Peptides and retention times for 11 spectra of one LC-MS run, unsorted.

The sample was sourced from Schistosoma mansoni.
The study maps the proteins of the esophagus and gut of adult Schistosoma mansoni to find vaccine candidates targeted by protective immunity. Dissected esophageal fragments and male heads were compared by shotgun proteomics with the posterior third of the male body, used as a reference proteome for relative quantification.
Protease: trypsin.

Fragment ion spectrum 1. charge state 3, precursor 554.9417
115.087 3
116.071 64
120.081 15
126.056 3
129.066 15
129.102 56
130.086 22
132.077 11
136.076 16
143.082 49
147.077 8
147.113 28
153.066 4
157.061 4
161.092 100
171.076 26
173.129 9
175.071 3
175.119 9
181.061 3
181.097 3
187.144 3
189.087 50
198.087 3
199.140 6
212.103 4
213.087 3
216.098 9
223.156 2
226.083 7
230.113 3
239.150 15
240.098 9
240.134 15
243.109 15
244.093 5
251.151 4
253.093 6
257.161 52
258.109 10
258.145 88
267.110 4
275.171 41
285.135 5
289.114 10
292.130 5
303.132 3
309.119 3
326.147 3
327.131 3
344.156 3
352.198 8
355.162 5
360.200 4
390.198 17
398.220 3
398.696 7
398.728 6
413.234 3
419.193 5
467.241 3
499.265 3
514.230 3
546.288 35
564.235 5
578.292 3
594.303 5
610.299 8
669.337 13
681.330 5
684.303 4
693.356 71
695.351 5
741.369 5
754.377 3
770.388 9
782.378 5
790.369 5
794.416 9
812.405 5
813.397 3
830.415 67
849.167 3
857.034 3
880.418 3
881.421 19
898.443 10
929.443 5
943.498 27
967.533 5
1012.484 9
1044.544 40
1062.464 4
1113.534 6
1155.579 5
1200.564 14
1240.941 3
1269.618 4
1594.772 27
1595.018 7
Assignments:
imm F 120.081
y1-H2O 129.102
y1-NH3 130.086
internal-SS-CO 147.077
y1 147.113
internal-SS-H2O 157.061
a2 161.092
b2-H2O 171.076
internal-SS 175.071
b2 189.087
internal-TN-H2O 198.087
internal-QT-H2O 212.103
internal-TN 216.098
internal-LH-CO 223.156
internal-QT 230.113
internal-NQ 243.109
internal-DQ 244.093
internal-LH 251.151
y2-H2O 257.161
b3-H2O 258.109
y2-NH3 258.145
y2 275.171
internal-HF 285.135
internal-STN 303.132
internal-TNQ-H2O 326.147
internal-TNQ 344.156
internal-TLH 352.198
y3 390.198
internal-LHF 398.220
internal-FGVD 419.193
internal-TLHF 499.265
y5 546.288
y10-NH3^2+ 578.292
y6 693.356
y7-H2O 812.405
y7 830.415
y8 943.498
y9 1044.544
y10-NH3 1155.579
y11-NH3 1269.618
Candidate peptides:
1. TSSTNQTLHFGVDQK: 99%
Retention time: 32.8 min

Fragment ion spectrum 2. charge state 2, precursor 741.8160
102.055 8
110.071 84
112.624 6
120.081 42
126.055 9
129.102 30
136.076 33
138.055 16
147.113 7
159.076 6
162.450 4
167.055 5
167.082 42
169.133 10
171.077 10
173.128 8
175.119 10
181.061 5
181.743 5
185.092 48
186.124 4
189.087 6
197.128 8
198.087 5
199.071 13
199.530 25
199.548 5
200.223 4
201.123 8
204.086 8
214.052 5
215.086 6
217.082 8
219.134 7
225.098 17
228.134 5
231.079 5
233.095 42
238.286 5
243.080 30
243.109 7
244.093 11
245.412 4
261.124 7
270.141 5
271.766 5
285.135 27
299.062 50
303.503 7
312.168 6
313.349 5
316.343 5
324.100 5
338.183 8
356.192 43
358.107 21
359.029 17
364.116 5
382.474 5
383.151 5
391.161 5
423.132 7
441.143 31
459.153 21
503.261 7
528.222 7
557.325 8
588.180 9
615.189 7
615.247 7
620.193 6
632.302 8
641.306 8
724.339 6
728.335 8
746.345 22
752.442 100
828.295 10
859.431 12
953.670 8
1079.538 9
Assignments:
a1 102.055
imm H 110.071
imm F 120.081
y2-H2O 201.123
y2 219.134
a2 233.095
b2-H2O 243.080
y3-H2O 338.183
y3 356.192
b3-H2O 358.107
internal-DTM(ox) 364.116
internal-NEF 391.161
b4-H2O 459.153
y4 503.261
internal-NEFH 528.222
y5 632.302
y6-H2O 728.335
y6 746.345
y7 859.431
Candidate peptides:
1. EMDTM(ox)INEFHSI: 99%
Retention time: 51.6 min

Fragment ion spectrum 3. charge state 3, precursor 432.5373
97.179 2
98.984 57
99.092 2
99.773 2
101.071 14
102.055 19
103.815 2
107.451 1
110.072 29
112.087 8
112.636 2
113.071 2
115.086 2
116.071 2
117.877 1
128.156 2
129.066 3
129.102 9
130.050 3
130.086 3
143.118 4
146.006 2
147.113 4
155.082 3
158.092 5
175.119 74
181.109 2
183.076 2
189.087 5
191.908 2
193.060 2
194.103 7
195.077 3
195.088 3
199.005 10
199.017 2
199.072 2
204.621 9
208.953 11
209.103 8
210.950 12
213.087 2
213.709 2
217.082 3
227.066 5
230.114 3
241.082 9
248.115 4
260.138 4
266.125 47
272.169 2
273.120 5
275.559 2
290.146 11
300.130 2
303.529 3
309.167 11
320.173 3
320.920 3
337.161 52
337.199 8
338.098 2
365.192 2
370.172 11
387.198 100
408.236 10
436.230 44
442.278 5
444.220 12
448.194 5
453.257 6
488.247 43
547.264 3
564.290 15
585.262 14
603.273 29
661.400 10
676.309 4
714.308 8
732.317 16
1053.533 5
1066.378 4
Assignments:
a2 101.071
imm E 102.055
imm H 110.072
imm R-NH3 112.087
b2 129.066
y1-NH3 158.092
y1 175.119
internal-HA-CO 181.109
internal-DT-CO 189.087
y3^2+ 194.103
internal-GH 195.088
internal-DT-H2O 199.072
internal-HA 209.103
internal-PD 213.087
internal-DT 217.082
b3-H2O 248.115
b3 266.125
y2-NH3 273.120
y2 290.146
a4 309.167
b4 337.161
internal-GHAV 365.192
y3-NH3 370.172
y3 387.198
a5 408.236
b5 436.230
y4 488.247
b6-NH3 547.264
b6 564.290
y5-H2O 585.262
y5 603.273
b7-NH3 676.309
y6-H2O 714.308
y6 732.317
Candidate peptides:
1. AGHAVQEDTPDR: 99%
Retention time: 16.5 min

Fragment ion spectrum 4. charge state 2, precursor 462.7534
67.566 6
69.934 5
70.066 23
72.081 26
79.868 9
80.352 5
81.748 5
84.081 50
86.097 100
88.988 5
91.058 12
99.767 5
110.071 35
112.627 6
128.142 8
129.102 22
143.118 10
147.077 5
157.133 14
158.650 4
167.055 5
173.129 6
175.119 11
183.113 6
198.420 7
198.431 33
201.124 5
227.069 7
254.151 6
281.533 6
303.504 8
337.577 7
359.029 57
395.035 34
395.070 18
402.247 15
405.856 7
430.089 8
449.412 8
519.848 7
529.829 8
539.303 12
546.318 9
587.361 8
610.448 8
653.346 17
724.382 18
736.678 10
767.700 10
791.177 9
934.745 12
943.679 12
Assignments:
imm L/I 86.097
imm H 110.071
a2 173.129
y1 175.119
b2-H2O 183.113
b2 201.124
b3-H2O 254.151
y3 402.247
y4 539.303
y5 653.346
y6 724.382
Candidate peptides:
1. LSANHNIR: 99%
Retention time: 17.2 min

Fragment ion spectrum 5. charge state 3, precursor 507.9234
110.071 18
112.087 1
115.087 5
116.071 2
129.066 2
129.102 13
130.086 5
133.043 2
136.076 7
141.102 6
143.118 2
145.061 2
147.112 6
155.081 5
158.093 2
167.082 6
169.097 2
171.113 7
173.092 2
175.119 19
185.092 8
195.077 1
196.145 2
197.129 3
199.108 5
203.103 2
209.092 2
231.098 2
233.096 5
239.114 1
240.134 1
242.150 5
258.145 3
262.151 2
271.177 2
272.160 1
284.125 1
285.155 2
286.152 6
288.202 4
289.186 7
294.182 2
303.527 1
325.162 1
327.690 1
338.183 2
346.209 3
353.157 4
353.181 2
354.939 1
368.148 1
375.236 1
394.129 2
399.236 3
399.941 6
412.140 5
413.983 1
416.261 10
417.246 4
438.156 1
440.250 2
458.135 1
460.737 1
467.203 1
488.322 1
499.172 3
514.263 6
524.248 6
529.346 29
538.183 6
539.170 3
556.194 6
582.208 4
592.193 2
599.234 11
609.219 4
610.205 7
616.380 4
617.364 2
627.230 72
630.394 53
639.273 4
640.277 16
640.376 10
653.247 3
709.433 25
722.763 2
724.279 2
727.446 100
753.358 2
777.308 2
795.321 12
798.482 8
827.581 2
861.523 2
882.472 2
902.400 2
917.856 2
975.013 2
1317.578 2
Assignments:
imm H 110.071
imm R-NH3 112.087
internal-GA 129.066
a1 133.043
internal-AP-CO 141.102
internal-SG 145.061
y1-NH3 158.093
internal-AP 169.097
internal-PT-CO 171.113
y1 175.119
internal-PT 199.108
internal-APA 240.134
internal-LQ 242.150
y2-NH3 271.177
y2 288.202
internal-HSGA 353.157
b3-H2O 394.129
y3-NH3 399.236
b3 412.140
y3 416.261
internal-PTLQ 440.250
b4 499.172
y4 529.346
b5-H2O 538.183
b5-NH3 539.170
b5 556.194
a6 599.234
b6-H2O 609.219
b6-NH3 610.205
b6 627.230
y5 630.394
y6-H2O 709.433
b7 724.279
y6 727.446
b8-H2O 777.308
b8 795.321
y7 798.482
Candidate peptides:
1. C(cam)NHSGAPAPTLQIR: 99%
Retention time: 31.4 min

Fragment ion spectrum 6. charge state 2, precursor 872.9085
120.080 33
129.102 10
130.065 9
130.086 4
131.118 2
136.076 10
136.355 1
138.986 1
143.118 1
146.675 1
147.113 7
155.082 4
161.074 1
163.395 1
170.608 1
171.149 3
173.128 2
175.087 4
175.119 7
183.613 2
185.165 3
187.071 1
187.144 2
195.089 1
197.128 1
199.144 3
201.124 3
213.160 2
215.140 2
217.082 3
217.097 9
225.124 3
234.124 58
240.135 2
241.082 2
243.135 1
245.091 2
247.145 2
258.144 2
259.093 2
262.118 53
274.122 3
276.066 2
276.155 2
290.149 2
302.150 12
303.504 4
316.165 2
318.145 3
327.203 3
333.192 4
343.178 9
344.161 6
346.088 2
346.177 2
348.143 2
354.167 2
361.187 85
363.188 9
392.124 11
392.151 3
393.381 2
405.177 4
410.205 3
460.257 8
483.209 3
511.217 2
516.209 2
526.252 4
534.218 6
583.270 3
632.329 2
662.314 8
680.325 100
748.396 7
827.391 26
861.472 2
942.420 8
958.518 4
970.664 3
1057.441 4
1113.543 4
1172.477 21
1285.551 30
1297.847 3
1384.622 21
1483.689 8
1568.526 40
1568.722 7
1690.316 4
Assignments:
imm F 120.080
y1-H2O 129.102
y1-NH3 130.086
imm Y 136.076
y1 147.113
internal-PG 155.082
internal-VV-CO 171.149
internal-VI-CO 185.165
internal-VV 199.144
internal-VI 213.160
internal-SE 217.082
a2 234.124
b2-NH3 245.091
internal-FV 247.145
y2-H2O 258.144
b2 262.118
y2 276.155
internal-FPG 302.150
internal-PGY 318.145
a3 333.192
b3-H2O 343.178
b3-NH3 344.161
internal-DDD 346.088
b3 361.187
y3 363.188
internal-PGYS 405.177
b4 460.257
y4 526.252
internal-PGYSE 534.218
y5 583.270
y6-H2O 662.314
y6 680.325
y7 827.391
y8 942.420
y9 1057.441
y10 1172.477
y11 1285.551
y12 1384.622
y13 1483.689
Candidate peptides:
1. NFVVIDDDFPGYSEK: 99%
Retention time: 61.5 min

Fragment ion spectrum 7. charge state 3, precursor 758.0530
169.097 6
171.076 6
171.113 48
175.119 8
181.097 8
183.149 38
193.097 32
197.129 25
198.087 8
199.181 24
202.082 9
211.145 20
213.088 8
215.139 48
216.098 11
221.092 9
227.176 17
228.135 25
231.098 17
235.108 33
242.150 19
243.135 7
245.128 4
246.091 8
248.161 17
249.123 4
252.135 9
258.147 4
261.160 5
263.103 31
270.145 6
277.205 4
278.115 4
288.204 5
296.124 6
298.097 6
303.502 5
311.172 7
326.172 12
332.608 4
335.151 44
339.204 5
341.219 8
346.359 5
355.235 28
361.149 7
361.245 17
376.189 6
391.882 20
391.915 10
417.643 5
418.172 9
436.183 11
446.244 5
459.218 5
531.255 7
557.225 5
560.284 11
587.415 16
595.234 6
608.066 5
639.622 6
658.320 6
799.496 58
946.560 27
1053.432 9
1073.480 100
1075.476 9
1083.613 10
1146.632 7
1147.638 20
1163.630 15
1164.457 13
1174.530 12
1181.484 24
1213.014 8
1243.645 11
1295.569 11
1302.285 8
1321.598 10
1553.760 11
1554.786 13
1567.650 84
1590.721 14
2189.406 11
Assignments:
b2 171.113
b3 228.135
y2 248.161
y3 361.245
y5 587.415
y7 799.496
y8 946.560
y9 1083.613
y10 1243.645
y12 1553.760
Candidate peptides:
1. AVGYNTIFYC(cam)HFPDLLLTK: 99%
Retention time: 71.8 min

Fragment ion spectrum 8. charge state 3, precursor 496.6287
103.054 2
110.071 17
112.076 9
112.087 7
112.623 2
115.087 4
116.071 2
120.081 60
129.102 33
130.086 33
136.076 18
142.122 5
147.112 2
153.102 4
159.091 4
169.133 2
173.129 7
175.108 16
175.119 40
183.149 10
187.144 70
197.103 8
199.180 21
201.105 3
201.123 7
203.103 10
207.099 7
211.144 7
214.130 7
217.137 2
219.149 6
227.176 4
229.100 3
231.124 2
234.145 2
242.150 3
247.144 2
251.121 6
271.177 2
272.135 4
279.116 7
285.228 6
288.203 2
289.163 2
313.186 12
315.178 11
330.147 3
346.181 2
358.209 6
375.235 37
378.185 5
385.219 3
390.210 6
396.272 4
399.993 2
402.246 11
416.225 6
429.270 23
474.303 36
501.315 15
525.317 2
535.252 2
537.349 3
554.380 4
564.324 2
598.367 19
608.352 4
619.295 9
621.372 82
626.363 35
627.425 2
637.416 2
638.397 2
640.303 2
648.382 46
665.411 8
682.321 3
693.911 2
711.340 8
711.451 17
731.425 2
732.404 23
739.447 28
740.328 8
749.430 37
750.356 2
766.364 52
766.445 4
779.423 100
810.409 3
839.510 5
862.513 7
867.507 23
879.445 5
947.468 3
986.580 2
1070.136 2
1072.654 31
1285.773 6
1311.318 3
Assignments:
imm R-NH3 112.087
imm F 120.081
internal-SI-CO 173.129
a2 175.108
y1 175.119
internal-PI-CO 183.149
internal-IL-CO 199.180
internal-SI 201.123
b2 203.103
internal-PI 211.144
internal-GR 214.130
internal-FV-CO 219.149
internal-IL 227.176
internal-LQ 242.150
internal-FV 247.144
y2-NH3 271.177
y2 288.203
internal-TGR 315.178
y3-NH3 358.209
y3 375.235
b4 416.225
y4 474.303
a6 598.367
b6-H2O 608.352
y5 621.372
b6 626.363
b12-H2O^2+ 648.382
y12^2+ 693.911
a7 711.451
y6-H2O 731.425
y6-NH3 732.404
b7 739.447
y6 749.430
a8 839.510
y7 862.513
b8 867.507
y9 1072.654
y11 1285.773
Candidate peptides:
1. TTGRPILQFVSIR: 99%
Retention time: 52.7 min

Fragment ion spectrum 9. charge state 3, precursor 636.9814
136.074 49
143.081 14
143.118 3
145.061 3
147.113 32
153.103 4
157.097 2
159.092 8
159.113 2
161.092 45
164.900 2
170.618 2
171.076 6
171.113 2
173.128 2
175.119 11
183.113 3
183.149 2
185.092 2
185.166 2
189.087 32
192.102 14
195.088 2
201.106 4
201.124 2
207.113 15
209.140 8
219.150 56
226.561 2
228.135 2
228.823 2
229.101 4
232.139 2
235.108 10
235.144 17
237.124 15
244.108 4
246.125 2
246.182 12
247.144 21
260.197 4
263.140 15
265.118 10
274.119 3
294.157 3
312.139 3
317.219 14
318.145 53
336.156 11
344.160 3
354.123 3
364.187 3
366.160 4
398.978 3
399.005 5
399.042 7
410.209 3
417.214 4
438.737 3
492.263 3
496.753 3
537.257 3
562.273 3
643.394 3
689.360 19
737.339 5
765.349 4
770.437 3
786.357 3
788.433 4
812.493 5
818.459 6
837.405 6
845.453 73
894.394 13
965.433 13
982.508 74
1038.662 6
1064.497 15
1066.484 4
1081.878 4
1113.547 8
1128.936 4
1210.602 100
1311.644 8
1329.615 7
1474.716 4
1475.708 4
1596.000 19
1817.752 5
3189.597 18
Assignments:
imm Y 136.074
internal-AV-CO 143.118
y1 147.113
internal-GV 157.097
imm W 159.092
y3^2+ 159.113
a2 161.092
b2-H2O 171.076
internal-AV 171.113
b2 189.087
internal-HG 195.088
internal-PM-CO 201.106
internal-SF-CO 207.113
internal-FV-CO 219.150
internal-PM 229.101
internal-SF 235.108
internal-VY-CO 235.144
internal-YT-CO 237.124
internal-GW 244.108
y2 246.182
internal-FV 247.144
internal-VY 263.140
internal-YT 265.118
internal-HGV 294.157
y3 317.219
b3-H2O 318.145
b3 336.156
internal-VYT 364.187
internal-PMH 366.160
internal-FVY 410.209
b4-H2O 417.214
y6 689.360
y7 788.433
y8 845.453
y9 982.508
b9 1064.497
y10 1113.547
y11 1210.602
y12 1311.644
y13 1474.716
y13 M+1 1475.708
Candidate peptides:
1. TSFVYTPMHGVGWEAVK: 99%
Retention time: 54.5 min

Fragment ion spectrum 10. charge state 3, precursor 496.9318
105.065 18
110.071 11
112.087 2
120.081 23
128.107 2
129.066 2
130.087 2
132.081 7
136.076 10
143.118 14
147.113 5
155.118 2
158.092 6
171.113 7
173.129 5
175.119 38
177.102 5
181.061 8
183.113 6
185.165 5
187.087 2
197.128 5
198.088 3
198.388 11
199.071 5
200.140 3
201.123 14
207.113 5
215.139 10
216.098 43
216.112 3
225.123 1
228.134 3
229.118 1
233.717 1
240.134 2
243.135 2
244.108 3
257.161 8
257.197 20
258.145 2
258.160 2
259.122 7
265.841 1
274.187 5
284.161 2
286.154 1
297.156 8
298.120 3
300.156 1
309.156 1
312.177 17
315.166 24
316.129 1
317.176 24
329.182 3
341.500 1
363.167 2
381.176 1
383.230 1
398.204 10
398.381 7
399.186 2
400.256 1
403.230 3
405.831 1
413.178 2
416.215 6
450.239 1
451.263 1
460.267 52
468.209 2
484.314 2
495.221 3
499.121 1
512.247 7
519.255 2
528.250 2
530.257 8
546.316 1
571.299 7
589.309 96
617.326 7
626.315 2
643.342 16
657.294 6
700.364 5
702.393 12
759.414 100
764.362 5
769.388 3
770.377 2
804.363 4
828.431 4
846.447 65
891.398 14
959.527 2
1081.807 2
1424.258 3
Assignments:
imm R-NH3 112.087
internal-GI-CO 143.118
y1-NH3 158.092
internal-GI 171.113
internal-VT-CO 173.129
y1 175.119
internal-VT-H2O 183.113
b2-H2O 198.088
b2-NH3 199.071
internal-QV-CO 200.140
internal-VT 201.123
internal-IE-CO 215.139
b2 216.098
internal-IE-H2O 225.123
internal-QV 228.134
internal-LSG-H2O 240.134
internal-IE 243.135
y2-NH3 257.161
internal-LSG 258.145
y2 274.187
y4-H2O^2+ 286.154
b3-H2O 297.156
internal-EW-H2O 298.120
internal-GIE 300.156
b3 315.166
internal-EW 316.129
internal-QVT 329.182
b4-H2O 398.204
b4-NH3 399.186
b4 416.215
y3 460.267
b5-H2O 512.247
b5 530.257
y4-H2O 571.299
y4 589.309
b6-NH3 626.315
b6 643.342
y5 702.393
y6 759.414
b8-H2O 769.388
y7-H2O 828.431
y7 846.447
y8 959.527
Candidate peptides:
1. SQVTNLSGIEWVR: 99%
Retention time: 55.7 min

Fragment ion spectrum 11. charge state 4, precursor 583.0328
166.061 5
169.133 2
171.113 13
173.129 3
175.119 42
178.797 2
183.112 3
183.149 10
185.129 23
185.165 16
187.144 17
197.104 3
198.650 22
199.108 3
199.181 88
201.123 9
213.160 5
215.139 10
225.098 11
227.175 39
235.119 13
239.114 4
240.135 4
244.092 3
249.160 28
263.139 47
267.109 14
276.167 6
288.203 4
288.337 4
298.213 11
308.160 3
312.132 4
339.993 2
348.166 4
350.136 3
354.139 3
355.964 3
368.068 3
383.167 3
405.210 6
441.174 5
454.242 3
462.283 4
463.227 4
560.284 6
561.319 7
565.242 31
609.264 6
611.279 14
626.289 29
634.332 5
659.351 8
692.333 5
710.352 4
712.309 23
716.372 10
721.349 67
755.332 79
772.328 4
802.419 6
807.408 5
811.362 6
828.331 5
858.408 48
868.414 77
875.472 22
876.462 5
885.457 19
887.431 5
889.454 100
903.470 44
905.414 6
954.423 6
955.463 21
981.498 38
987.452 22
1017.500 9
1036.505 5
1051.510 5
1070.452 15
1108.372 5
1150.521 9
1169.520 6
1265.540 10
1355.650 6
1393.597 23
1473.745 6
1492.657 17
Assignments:
y1 175.119
a2 199.181
b2 227.175
internal-GAD 244.092
y2 288.203
internal-SSH 312.132
internal-ADY 350.136
internal-SHE 354.139
internal-ASSH 383.167
internal-SSHE 441.174
y4 561.319
y5 721.349
y13^2+ 811.362
y6 858.408
y7 987.452
y8 1150.521
y9 1265.540
y11 1393.597
y12 1492.657
Candidate peptides:
1. ILVASSHEVGADYEHC(cam)C(cam)LLR: 99%
Retention time: 45.1 min